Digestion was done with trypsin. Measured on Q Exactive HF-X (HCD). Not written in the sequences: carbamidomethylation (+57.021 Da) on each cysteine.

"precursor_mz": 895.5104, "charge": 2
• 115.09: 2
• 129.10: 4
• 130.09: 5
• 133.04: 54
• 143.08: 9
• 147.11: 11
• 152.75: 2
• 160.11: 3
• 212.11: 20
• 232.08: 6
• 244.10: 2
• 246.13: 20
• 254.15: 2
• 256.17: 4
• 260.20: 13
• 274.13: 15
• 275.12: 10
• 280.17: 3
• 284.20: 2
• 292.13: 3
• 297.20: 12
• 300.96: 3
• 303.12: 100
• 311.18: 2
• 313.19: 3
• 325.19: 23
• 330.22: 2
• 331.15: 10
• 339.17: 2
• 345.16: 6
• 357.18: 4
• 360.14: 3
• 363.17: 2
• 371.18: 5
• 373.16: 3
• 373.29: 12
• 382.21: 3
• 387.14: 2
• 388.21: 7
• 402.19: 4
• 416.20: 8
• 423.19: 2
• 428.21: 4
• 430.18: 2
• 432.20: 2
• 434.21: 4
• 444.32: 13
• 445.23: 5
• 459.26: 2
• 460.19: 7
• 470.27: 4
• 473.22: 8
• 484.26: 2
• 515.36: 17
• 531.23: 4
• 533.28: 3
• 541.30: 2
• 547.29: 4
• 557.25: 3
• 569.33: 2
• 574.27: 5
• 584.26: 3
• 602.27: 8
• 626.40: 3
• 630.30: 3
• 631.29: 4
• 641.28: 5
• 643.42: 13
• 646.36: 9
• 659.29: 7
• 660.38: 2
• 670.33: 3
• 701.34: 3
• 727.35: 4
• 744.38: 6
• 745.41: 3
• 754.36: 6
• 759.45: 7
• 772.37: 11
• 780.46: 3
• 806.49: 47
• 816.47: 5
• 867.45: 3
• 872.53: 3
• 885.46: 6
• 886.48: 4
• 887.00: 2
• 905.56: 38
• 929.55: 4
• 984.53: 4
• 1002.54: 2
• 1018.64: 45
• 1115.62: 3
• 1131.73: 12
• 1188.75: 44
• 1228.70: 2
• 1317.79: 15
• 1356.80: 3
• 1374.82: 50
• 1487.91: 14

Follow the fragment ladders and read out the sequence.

From precursor m/z 895.5104 and charge 2+, the neutral mass comes to 1789.006 Da.

Stepping through the y ions from the C-terminus, beginning from water plus a proton (19.018):
y1 147.11: +128.09 = K
y2 260.20: +113.09 = L/I
y3 373.29: +113.09 = L/I
y4 444.32: +71.03 = A
y5 515.36: +71.04 = A
y6 643.42: +128.06 = Q
y7 806.49: +163.07 = Y
y8 905.56: +99.07 = V
y9 1018.64: +113.08 = L/I
y10 1131.73: +113.09 = L/I
y11 1188.75: +57.02 = G
y12 1317.79: +129.04 = E
y13 1374.82: +57.03 = G
y14 1487.91: +113.09 = L/I
Gap between the last y ion and the whole peptide (MH+): 302.10 = a gap of unknown composition

Reading the b ions from the N-terminus, with a proton (1.007) as the start:
b2 143.08: +142.07 = a mass that would fit A + A
b3 303.12: +160.04 = C(+57.02)
b4 416.20: +113.08 = L/I
b5 473.22: +57.02 = G
b6 602.27: +129.05 = E
b7 659.29: +57.02 = G
b8 772.37: +113.08 = L/I
b9 885.46: +113.09 = L/I
b10 984.53: +99.07 = V

Sequence with mass gaps: <142.07>CLGEGLLVYQAALLK. L = Leu or Ile.

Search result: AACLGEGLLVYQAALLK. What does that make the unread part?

AA accounts for the 142.07 gap (calc. 142.074).
Peptide mass: 1788.981 Da (calculated).

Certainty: 99%
Fragment annotation: a2 115.09 | y1-18 129.10 | y1-17 130.09 | imm. C(cam) 133.04 | b2 143.08 | y1 147.11 | internal AC 232.08 | internal GEG 244.10 | internal CL-28 246.13 | internal AAL 256.17 | y2 260.20 | internal CL 274.13 | a3 275.12 | internal GLL 284.20 | internal YQ 292.13 | b3 303.12 | internal CLG 331.15 | internal ACL 345.16 | internal LGEG 357.18 | internal YQA 363.17 | y3 373.29 | a4 388.21 | internal ACLG 402.19 | b4 416.20 | internal YQAA 434.21 | y4 444.32 | a5 445.23 | internal CLGE 460.19 | b5 473.22 | y5 515.36 | a6 574.27 | b6-18 584.26 | b6 602.27 | y6-17 626.40 | a7 631.29 | b7-18 641.28 | y6 643.42 | b7 659.29 | a8 744.38 | b8-18 754.36 | b8 772.37 | y7 806.49 | b9-18 867.45 | b9 885.46 | p-17^2+ 887.00 | y8 905.56 | b10 984.53 | y9 1018.64 | y10 1131.73 | y11 1188.75 | y12 1317.79 | y13-18 1356.80 | y13 1374.82 | y14 1487.91